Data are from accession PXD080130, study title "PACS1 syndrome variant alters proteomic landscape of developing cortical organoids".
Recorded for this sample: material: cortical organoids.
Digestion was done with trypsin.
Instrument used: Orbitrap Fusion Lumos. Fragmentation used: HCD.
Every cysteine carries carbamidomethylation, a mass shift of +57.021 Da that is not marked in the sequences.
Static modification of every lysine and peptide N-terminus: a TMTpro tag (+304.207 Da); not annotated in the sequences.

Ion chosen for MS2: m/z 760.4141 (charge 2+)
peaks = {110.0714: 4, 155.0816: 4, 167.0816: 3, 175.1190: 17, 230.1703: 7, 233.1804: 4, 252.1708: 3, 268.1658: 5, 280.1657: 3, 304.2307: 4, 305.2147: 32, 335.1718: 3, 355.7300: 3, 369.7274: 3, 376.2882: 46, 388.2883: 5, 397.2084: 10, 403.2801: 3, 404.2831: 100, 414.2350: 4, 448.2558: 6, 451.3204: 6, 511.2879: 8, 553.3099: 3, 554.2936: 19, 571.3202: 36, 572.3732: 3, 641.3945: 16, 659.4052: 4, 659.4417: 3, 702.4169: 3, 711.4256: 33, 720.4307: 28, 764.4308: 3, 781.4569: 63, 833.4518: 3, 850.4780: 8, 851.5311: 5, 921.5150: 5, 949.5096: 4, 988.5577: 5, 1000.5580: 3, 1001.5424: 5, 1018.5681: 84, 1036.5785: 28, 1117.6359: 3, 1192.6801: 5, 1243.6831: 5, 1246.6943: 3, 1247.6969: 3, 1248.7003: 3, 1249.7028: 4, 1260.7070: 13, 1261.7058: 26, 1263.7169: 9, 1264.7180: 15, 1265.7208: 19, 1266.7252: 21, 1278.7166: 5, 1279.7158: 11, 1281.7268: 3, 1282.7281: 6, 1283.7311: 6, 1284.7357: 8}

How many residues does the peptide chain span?
It contains 11 residues.

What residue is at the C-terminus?
Arginine (R)

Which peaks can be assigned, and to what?
175.1190 [y1] | 571.3202 [y5] | 781.4569 [y7] | 404.2831 [b1] | 572.3732 [b3] | 949.5096 [b6] | 553.3099 [y5-H2O] | 554.2936 [y5-NH3] | 764.4308 [y7-NH3] | 850.4780 [y8-H3PO4] | 921.5150 [y9-H3PO4] | 1018.5681 [y10-H3PO4] | 641.3945 [b4-H3PO4] | 851.5311 [b6-H3PO4] | 376.2882 [a1] | 711.4256 [precursor-H3PO4^2+] | 155.0816 [PG internal] | 268.1658 [LPG internal] | 397.2084 [PGLE internal] | 305.2147 [whole tag]

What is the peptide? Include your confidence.
1) VPAS[+79.9663]PLPGLER [confident, 99%]